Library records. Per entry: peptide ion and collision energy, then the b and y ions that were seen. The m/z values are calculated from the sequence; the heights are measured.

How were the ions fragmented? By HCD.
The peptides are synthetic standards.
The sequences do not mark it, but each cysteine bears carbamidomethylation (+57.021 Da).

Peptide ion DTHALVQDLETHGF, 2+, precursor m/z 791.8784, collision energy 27
166.086[7] [y1],
223.108[2] [y2],
354.141[66] [b3],
360.167[42] [y3],
425.178[100] [b4],
461.214[33] [y4],
538.262[79] [b5],
561.775[2] [b10^2],
590.257[15] [y5],
637.330[49] [b6],
680.828[31] [b12^2],
683.841[92] [y12^2],
703.341[21] [y6],
709.339[32] [b13^2],
734.365[42] [y13^2],
765.389[13] [b7],
818.368[21] [y7],
880.416[19] [b8],
946.427[44] [y8],
993.500[12] [b9],
1045.495[58] [y9],
1122.543[15] [b10],
1158.579[50] [y10],
1223.590[15] [b11],
1229.616[37] [y11]

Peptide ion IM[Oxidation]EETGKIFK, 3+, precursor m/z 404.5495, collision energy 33
147.113[100] [y1],
204.136[9] [y3^2],
261.127[17] [b2],
294.181[96] [y2],
296.694[5] [y5^2],
347.218[12] [y6^2],
390.169[10] [b3],
407.265[44] [y3],
411.740[3] [y7^2],
476.261[9] [y8^2],
519.212[6] [b4],
535.360[11] [y4],
549.779[14] [y9^2],
592.382[40] [y5],
693.429[57] [y6],
822.472[45] [y7],
951.515[12] [y8]

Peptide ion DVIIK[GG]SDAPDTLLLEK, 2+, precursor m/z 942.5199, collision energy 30
147.113[14] [y1],
215.103[43] [b2],
276.155[11] [y2],
328.187[80] [b3],
389.239[20] [y3],
441.271[19] [b4],
502.324[16] [y4],
683.409[12] [b5],
716.455[12] [y6],
722.388[43] [y12^2],
778.930[40] [y13^2],
831.482[4] [y7],
835.472[13] [y14^2],
928.535[52] [y8],
956.505[5] [b8],
999.572[34] [y9],
1114.599[32] [y10],
1201.631[100] [y11],
1443.769[33] [y12],
1495.800[5] [b13],
1556.853[11] [y13]

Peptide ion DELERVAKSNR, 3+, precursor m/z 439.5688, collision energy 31
175.119[5] [y1],
245.077[20] [b2],
252.648[2] [y4^2],
288.167[2] [y5^2],
289.162[1] [y2],
322.156[2] [b5^2],
337.701[1] [y6^2],
376.194[17] [y3],
415.751[12] [y7^2],
480.273[37] [y8^2],
504.289[11] [y4],
536.815[100] [y9^2],
575.326[5] [y5],
601.336[8] [y10^2],
643.305[3] [b5],
674.394[2] [y6],
742.373[1] [b6],
813.410[2] [b7]

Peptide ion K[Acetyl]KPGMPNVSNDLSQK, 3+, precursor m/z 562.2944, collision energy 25
147.113[4] [y1],
275.171[1] [y2],
299.208[14] [b2],
341.191[6] [b6^2],
362.203[10] [y3],
396.198[6] [y7^2],
398.213[26] [b7^2],
445.733[7] [y8^2],
447.747[32] [b8^2],
453.282[10] [b4],
475.287[6] [y4],
491.263[9] [b9^2],
551.280[91] [y10^2],
584.323[81] [b5],
590.314[10] [y5],
605.798[3] [b11^2],
662.340[2] [b12^2],
693.838[10] [y13^2],
704.357[34] [y6],
791.389[100] [y7],
795.418[51] [b7],
890.458[21] [y8],
894.487[8] [b8],
1004.501[9] [y9],
1101.553[6] [y10]

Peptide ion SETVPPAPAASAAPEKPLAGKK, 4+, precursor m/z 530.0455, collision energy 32
147.113[15] [y1],
217.082[21] [b2],
275.208[2] [y2],
307.205[2] [y6^2],
318.130[12] [b3],
332.229[2] [y3],
371.253[3] [y7^2],
403.266[3] [y4],
417.198[15] [b4],
479.280[100] [y15^3],
484.300[35] [y9^2],
514.251[26] [b5],
516.350[1] [y5],
519.819[13] [y10^2],
535.310[4] [y17^3],
555.338[8] [y11^2],
567.661[76] [y18^3],
598.854[24] [y12^2],
611.304[6] [b6],
613.403[26] [y6],
634.372[41] [y13^2],
669.891[32] [y14^2],
682.341[27] [b7],
718.417[72] [y15^2],
741.498[3] [y7],
753.936[8] [y16^2],
802.462[14] [y17^2],
850.988[9] [y18^2],
870.541[3] [y8],
967.594[39] [y9],
1038.631[9] [y10],
1109.668[3] [y11],
1196.700[2] [y12],
1267.737[2] [y13]

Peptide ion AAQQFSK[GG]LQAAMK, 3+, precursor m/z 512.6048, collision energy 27
143.081[72] [b2],
147.113[36] [y1],
271.140[30] [b3],
274.647[7] [y5^2],
278.153[27] [y2],
331.189[8] [y6^2],
349.190[26] [y3],
399.199[18] [b4],
420.228[83] [y4],
438.222[5] [b7^2],
452.258[33] [y7^2],
495.774[48] [y8^2],
546.267[19] [b5],
548.286[100] [y5],
558.793[4] [b9^2],
569.308[58] [y9^2],
633.337[30] [y10^2],
661.370[99] [y6],
697.366[46] [y11^2],
732.885[45] [y12^2],
875.437[9] [b7],
903.508[18] [y7],
988.521[5] [b8],
990.540[25] [y8],
1137.609[20] [y9],
1265.667[4] [y10]

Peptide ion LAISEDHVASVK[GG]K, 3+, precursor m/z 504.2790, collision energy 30
147.113[8] [y1],
185.128[34] [b2],
389.251[12] [y2],
441.761[8] [y7^2],
488.319[5] [y3],
499.275[7] [y8^2],
563.796[10] [y9^2],
575.351[8] [y4],
607.312[89] [y10^2],
646.388[29] [y5],
663.854[100] [y11^2],
699.373[68] [y12^2],
882.516[7] [y7],
997.543[3] [y8],
1126.585[2] [y9],
1213.617[3] [y10]